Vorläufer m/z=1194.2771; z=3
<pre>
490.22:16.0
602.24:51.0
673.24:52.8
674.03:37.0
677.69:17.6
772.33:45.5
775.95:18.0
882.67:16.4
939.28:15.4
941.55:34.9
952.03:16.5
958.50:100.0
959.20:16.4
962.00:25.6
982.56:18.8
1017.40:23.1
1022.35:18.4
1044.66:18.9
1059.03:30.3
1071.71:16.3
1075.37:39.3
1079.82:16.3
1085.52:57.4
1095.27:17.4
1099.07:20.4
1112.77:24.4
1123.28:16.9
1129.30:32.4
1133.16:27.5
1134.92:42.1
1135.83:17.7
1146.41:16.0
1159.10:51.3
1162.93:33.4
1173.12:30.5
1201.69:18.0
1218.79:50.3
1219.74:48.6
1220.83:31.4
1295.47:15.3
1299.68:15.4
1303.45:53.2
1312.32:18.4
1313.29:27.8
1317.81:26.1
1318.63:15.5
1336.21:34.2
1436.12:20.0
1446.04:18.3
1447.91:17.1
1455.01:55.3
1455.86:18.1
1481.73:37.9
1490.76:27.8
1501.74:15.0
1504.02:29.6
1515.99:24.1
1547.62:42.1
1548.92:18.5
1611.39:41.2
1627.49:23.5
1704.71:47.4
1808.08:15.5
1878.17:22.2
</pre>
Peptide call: ITLPDGTHLGNTDIVTLDGGSGEVFLGEVAIQDAR
P(correct): 0.90
Alternative assignments: nothing close
Precursor mass error: +1.1 ppm | Explained intensity: 40% | Backbone bonds with an ion: 10 of 34 | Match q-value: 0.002 | Measured neutral mass: 3579.809 Da | Stretches of unproven order: I1-L3, P4-T7, H8-V15, T16-D18, G19-V24, G27-E28, I31-R35
Peak assignments: {"602.24": "y5", "673.24": "y6", "772.33": "y7", "939.28": "b18²⁺", "958.50": "y9", "962.00": "y28³⁺", "1017.40": "y20²⁺", "1059.03": "b22-H2O²⁺", "1071.71": "y10", "1085.52": "y32³⁺", "1173.12": "b24-H2O²⁺", "1218.79": "y11", "1219.74": "y11 iso1", "1299.68": "y12-H2O", "1312.32": "b26²⁺", "1455.01": "b29²⁺", "1547.62": "b15", "1627.49": "y32²⁺", "1704.71": "y17"}

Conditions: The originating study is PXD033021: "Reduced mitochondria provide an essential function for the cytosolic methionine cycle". organism=Paratrimastix pyriformis. The sample: material: cells; tmt channels: differential centrifugation subcellular fractions (LOPIT). Digestion enzyme: trypsin. Spectra were acquired by CID fragmentation; the instrument was Orbitrap Fusion. Fragment masses are of low resolution, good to about 0.5 m/z.